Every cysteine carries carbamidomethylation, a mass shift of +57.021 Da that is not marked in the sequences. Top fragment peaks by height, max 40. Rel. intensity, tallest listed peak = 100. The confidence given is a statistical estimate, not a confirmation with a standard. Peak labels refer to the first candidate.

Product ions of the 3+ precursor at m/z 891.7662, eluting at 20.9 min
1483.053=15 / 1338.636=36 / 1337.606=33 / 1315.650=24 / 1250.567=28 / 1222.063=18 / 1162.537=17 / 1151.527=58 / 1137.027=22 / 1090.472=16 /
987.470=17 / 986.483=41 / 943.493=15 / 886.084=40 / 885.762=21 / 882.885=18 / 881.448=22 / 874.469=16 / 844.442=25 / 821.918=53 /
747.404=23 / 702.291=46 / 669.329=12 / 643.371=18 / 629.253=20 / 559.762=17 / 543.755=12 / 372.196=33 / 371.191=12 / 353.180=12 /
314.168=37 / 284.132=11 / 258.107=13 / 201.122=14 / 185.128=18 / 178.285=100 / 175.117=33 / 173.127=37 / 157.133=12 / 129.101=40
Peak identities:
y(1)	175.12
y(5)	702.29
y(8)^2	543.76
y(20)^2	1151.53
b(3)	372.20
b(11)^2	559.76
b(18)^2	986.48
precursor-18^3	885.76
precursor-17^3	886.08
int. LQE-18	353.18
int. LQE	371.19
Peptide: SQRPSGFSEAAVLQEIRDHCTER (low, 60%)

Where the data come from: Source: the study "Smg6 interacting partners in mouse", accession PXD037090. Sample species: Mus musculus. Sample conditions: material: chromatoid body from testis; genotype: control (Smg6 floxed, Ngn3-Cre negative); extract: DDX4 immunoprecipitation (chromatoid body isolation). The proteins underwent trypsin digestion. Acquisition details: instrument LTQ Orbitrap Elite, fragmentation HCD.